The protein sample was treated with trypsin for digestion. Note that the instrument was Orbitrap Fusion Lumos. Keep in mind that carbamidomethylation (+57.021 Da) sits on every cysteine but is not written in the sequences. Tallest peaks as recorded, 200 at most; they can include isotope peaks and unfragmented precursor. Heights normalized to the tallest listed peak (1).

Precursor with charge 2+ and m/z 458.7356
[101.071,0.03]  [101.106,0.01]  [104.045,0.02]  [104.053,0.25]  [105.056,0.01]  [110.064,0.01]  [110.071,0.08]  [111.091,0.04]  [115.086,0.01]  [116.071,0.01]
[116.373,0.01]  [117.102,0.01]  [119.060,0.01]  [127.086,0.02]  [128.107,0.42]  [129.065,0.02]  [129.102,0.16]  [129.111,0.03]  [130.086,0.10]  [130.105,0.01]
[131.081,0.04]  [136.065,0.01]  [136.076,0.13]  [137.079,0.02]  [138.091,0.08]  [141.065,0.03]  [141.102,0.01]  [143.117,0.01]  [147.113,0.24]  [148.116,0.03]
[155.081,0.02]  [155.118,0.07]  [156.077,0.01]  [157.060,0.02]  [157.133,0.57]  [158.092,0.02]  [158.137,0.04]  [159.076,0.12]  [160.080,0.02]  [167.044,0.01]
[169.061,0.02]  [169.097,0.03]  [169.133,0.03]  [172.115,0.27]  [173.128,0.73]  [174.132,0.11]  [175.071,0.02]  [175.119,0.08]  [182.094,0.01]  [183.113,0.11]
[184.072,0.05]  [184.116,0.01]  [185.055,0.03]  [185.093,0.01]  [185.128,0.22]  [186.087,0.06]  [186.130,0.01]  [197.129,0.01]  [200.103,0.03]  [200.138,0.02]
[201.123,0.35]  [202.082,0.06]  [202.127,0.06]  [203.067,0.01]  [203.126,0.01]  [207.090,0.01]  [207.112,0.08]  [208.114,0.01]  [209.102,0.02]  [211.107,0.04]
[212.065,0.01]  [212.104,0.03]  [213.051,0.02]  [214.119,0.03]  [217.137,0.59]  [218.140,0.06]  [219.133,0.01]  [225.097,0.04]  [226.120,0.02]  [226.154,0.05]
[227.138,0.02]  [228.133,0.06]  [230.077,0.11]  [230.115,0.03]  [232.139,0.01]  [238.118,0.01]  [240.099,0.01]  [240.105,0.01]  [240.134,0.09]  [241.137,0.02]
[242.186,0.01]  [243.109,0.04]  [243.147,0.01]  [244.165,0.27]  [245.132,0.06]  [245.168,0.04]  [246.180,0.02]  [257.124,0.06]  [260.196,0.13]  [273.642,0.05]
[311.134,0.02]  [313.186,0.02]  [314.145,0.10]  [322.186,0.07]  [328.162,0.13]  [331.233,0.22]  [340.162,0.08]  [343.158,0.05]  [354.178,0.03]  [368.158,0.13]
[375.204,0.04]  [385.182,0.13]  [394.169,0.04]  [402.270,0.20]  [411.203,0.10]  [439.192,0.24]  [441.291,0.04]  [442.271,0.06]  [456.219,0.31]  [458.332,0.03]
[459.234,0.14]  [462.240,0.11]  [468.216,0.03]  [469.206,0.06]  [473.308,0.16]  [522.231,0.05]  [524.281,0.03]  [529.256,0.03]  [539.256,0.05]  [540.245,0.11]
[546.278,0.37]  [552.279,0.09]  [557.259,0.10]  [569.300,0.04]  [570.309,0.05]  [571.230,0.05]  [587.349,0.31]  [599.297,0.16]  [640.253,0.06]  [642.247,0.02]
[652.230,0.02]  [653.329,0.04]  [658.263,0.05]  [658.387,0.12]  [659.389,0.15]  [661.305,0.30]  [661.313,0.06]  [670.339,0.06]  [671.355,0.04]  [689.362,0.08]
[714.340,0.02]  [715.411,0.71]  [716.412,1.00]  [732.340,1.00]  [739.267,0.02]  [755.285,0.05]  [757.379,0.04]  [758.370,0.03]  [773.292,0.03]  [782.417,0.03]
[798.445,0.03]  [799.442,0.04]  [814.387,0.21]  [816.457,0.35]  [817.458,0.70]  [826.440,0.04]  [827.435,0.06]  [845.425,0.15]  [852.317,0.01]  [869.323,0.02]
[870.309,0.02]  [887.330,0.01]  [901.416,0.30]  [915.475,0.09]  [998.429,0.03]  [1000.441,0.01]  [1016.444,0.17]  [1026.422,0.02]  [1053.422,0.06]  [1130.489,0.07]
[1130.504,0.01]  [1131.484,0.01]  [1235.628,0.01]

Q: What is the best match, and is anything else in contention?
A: ALADSHFR
Reliability: 0.99

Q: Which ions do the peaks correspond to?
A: 732.340 [y6], 157.133 [a2], 546.278 [y4], 661.305 [y5], 185.128 [b2], 845.425 [y7], 110.071 [H immonium], 175.119 [y1], 322.186 [y2], 273.642 [y4^2], 158.137 [a2 13C], 529.256 [y4-17], 158.092 [y1-17], 186.130 [b2 13C]

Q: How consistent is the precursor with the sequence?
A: Theoretical m/z = 458.7354, thus error = +0.4 ppm.

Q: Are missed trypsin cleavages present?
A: No site was missed.

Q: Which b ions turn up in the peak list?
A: b2.